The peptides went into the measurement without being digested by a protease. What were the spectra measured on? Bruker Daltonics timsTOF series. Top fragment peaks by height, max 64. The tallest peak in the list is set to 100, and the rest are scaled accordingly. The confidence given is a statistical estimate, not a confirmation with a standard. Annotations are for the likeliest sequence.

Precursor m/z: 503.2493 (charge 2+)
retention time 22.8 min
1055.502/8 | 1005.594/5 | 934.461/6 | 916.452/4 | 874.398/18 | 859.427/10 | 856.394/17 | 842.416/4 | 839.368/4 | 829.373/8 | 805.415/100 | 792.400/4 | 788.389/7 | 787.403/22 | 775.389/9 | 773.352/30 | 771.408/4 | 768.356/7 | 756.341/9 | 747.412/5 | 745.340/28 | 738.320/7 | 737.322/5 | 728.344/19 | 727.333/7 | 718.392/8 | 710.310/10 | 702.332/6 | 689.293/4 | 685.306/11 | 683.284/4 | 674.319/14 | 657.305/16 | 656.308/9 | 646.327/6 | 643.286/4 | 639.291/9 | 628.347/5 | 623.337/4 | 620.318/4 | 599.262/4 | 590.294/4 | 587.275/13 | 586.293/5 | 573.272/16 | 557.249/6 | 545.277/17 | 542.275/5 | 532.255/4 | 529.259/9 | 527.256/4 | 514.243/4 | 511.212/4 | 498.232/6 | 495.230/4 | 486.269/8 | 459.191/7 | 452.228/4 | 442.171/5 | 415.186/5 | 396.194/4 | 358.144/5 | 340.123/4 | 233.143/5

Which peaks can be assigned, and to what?
m/z 233.14: y2 +TL
m/z 590.29: y5 +NGW
m/z 718.39: y6 +K
m/z 805.42: y7 +S
m/z 934.46: y8 +E
m/z 587.28: b6
m/z 773.35: b7 +W
m/z 874.40: b8 +T
m/z 573.27: y5-NH3
m/z 787.40: y7-H2O
m/z 788.39: y7-NH3
m/z 916.45: y8-H2O
m/z 756.34: b7-NH3
m/z 856.39: b8-H2O
m/z 358.14: internal NGW
m/z 459.19: internal NGWT

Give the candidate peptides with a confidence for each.
AESKNGWTL (confidence 0.99)

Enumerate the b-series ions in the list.
b6, b7 and b8.

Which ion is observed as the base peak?
m/z: 805.415 | Ion: y7 | Description: the last 7 residues (SKNGWTL), charge 1+